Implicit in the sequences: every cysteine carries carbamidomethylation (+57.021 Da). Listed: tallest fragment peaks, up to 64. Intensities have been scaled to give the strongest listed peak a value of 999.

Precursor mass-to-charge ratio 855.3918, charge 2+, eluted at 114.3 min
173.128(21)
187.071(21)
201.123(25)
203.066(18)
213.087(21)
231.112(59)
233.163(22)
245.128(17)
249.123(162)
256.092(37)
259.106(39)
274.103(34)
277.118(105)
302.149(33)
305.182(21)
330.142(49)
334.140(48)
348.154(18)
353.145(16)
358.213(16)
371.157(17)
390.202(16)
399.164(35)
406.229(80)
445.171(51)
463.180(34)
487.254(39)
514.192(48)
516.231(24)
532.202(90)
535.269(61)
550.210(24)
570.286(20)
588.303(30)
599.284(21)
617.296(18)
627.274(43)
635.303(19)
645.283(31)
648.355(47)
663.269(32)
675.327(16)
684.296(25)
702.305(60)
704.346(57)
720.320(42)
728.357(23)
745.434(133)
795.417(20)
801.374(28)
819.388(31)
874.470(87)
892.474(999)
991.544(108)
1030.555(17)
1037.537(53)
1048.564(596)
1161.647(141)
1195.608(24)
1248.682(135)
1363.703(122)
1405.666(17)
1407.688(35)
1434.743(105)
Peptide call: [Acetyl]-MEPDGTYEPGFVGIR
Estimated confidence: 90%
Alternative assignments: -
Mods: acetylation on the N-terminus | Molecular formula: C76H112N18O25S | Precursor mass error: -4.5 ppm | Intensity explained: 9% | Bonds covered: 5 of 14 | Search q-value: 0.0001 | Observed mass: 1708.769 Da | Order taken from the database: M1-E2, P3-D4, G5-T6, P9-R15
Assigned peaks: 745.43 (y7), 874.47 (y8), 704.35 (y13++), 1037.54 (y9), 1407.69 (y13), 1195.61 (y11)
Likely interfering peptide: EFADSLGVPFLETSAK, 2+, precursor 855.93. Ions: 277.12 (b2), 305.18 (y3), 348.15 (b3), 406.23 (y4), 463.18 (b4), 535.27 (y5), 550.21 (b5), 648.36 (y6), 720.32 (b7), 795.42 (y7), 819.39 (b8), 892.47 (y8), 991.54 (y9), 1048.56 (y10), 1161.65 (y11), 1248.68 (y12), 1363.70 (y13), 1434.74 (y14)

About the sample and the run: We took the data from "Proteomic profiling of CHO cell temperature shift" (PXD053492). Taxon: Cricetulus griseus. Proteins were digested with trypsin. Fragmentation: HCD; instrument: Orbitrap Eclipse.